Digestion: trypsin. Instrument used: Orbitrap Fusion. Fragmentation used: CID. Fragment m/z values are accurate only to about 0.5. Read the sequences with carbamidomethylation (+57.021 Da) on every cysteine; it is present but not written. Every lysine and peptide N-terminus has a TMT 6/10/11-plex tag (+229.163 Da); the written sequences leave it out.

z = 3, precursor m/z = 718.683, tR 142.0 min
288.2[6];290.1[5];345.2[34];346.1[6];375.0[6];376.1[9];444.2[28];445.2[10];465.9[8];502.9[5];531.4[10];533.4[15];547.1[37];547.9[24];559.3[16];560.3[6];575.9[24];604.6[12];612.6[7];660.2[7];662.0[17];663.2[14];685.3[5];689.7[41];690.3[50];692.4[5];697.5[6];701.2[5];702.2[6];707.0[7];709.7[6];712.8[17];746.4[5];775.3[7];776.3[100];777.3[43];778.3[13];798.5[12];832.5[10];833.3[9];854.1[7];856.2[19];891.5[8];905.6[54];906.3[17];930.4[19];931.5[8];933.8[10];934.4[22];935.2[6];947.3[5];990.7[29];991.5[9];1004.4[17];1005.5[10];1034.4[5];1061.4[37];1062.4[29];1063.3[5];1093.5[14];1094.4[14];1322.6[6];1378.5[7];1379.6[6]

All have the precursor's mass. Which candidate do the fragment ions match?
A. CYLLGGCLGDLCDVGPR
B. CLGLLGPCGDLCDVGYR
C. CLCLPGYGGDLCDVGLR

Answer: C, CLCLPGYGGDLCDVGLR. Matching b and y ions: 3 for A, 2 for B and 19 for C.

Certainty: 0.99
Ions assigned:
y2+: 288.2
y3+: 345.2
y4+: 444.2
y4+ M+1: 445.2
b6++ or y8-NH3++: 465.9
y9++: 502.9
y10++: 531.4
y5+: 559.3
y5+ M+1: 560.3
b8++: 575.9
y11++: 612.6
b10++: 662.0
y13++: 690.3
y6-H2O+: 701.2
y6-NH3+: 702.2
prec-H2O+++: 712.8
y14++: 746.4
b4+: 776.3
b4+ M+1: 777.3
b12++: 798.5
y7+: 832.5
b13++: 856.2
b14++: 905.6
b6+: 930.4
b6+ M+1: 931.5
b15++: 934.4
y8+: 947.3
b16++: 990.7
y9+: 1004.4
y9+ M+1: 1005.5
y10+: 1061.4
y10+ M+1: 1062.4
b7+: 1093.5
b10+: 1322.6
y13+: 1378.5
y13+ M+1: 1379.6